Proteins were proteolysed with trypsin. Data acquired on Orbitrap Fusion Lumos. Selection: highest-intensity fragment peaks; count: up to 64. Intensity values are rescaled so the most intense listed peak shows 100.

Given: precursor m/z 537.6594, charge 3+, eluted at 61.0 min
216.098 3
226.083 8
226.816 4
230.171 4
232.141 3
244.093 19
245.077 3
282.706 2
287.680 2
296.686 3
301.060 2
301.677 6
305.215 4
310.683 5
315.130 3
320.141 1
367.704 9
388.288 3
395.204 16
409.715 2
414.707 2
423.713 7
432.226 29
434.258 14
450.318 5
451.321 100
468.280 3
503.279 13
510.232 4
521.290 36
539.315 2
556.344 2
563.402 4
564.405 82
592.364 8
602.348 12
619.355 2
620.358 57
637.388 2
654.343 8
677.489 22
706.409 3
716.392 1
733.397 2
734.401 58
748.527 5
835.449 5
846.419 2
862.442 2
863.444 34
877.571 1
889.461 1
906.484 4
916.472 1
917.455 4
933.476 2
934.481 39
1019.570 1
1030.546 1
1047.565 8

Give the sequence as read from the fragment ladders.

Neutral precursor mass: 1609.956 Da, from m/z 537.6594 at charge 3+.

y ladder from the C-terminus, baseline water + proton = 19.018:
y1 451.321: +432.303 = K(+304.21)
y2 564.405: +113.084 = L/I
y3 677.489: +113.084 = L/I
y4 748.527: +71.038 = A
y5 877.571: +129.044 = E
Subtracting the last y ion from MH+: 733.39 = an open gap

b ladder from the N-terminus, baseline proton = 1.007:
b1 434.258: +433.251 = E with the terminal +304.21
b2 521.290: +87.032 = S
b3 620.358: +99.068 = V
b4 734.401: +114.043 = N
b5 863.444: +129.043 = E
b6 934.481: +71.037 = A
b7 1047.565: +113.084 = L/I
Delta (MH+ - H2O - last b): 545.39 = a gap that could be K(+304.21) + L/I

So the match is [+304.2071]-ESVNEALIK[+304.2071], and its mass works out to 1609.954 Da. The masses do not tell L from I, so that choice is not read from the ladders.

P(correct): 0.99
Peak labels: internal NE-CO = 216.10; internal NE-H2O = 226.08; internal NE = 244.09; y2++ = 282.71; tag ion = 305.22; internal NEA = 315.13; b1 = 434.26; y1 = 451.32; b2-H2O = 503.28; b2 = 521.29; y2 = 564.41; a3 = 592.36; b3-H2O = 602.35; b3 = 620.36; y3 = 677.49; a4 = 706.41; b4-H2O = 716.39; b4 = 734.40; y4 = 748.53; a5 = 835.45; b5-NH3 = 846.42; b5 = 863.44; y5 = 877.57; a6 = 906.48; b6-H2O = 916.47; b6-NH3 = 917.46; b6 = 934.48; a7 = 1019.57; b7-NH3 = 1030.55; b7 = 1047.57